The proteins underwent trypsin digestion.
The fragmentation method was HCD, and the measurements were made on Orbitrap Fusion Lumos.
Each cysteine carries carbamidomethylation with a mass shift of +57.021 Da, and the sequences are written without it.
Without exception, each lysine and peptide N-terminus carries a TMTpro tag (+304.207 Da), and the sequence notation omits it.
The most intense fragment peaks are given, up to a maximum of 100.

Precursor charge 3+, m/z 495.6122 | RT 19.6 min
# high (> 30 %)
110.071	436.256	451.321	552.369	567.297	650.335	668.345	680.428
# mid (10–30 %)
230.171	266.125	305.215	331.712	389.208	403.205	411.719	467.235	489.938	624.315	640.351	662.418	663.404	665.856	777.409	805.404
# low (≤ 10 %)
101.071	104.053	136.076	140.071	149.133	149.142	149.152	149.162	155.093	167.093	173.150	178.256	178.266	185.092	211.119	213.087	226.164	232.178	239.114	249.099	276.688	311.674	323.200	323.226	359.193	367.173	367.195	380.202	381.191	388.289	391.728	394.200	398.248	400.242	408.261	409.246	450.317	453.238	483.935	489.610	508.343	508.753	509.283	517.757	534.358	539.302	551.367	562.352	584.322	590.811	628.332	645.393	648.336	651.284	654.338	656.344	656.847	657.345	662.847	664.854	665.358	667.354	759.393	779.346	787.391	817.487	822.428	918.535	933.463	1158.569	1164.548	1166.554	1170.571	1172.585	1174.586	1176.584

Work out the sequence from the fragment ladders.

Precursor m/z 495.6122, charge 3+, neutral mass 1483.815 Da.

y ions, from the C-terminus, starting at water plus a proton (19.018):
y1 451.321: +432.303 = K(+304.21)
y2 552.369: +101.048 = T
y3 680.428: +128.059 = Q
y4 817.487: +137.059 = H
y5 918.535: +101.048 = T
Beyond the last y ion, up to the whole peptide (MH+): 566.29 = possibly D + F, or D + M(+15.99), or M + M, after taking off the terminal +304.21

Beginning at a proton (1.007), read the b ions from the N-terminus:
b1 436.256: +435.249 = M with the terminal +304.21
b2 567.297: +131.041 = M
b3 668.345: +101.048 = T
b4 805.404: +137.059 = H
b5 933.463: +128.059 = Q
MH+ less water exceeds the last b ion by 533.35, corresponding to possibly K(+304.21) + T

Peptide: MMTHQTK | calculated mass: 1483.814 Da.

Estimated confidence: very strong
Interpreted peaks: 451.32 (y1), 226.16 (y1^2), 552.37 (y2), 276.69 (y2^2), 680.43 (y3), 817.49 (y4), 409.25 (y4^2), 918.54 (y5), 436.26 (b1), 567.30 (b2), 668.35 (b3), 805.40 (b4), 403.21 (b4^2), 933.46 (b5), 467.24 (b5^2), 517.76 (b6^2), 534.36 (y2-18), 662.42 (y3-18), 663.40 (y3-17), 331.71 (y3-18^2), 400.24 (y4-18^2), 650.34 (b3-18), 787.39 (b4-18), 394.20 (b4-18^2), 508.75 (b6-18^2), 408.26 (a1), 539.30 (a2), 640.35 (a3), 777.41 (a4), 489.61 (parent-18^3), 489.94 (parent-17^3), 211.12 (int(TH-28)), 239.11 (int(TH)), 266.13 (int(HQ)), 367.17 (int(THQ)), 101.07 (immonium Q), 104.05 (immonium M), 110.07 (immonium H), 305.22 (intact tag)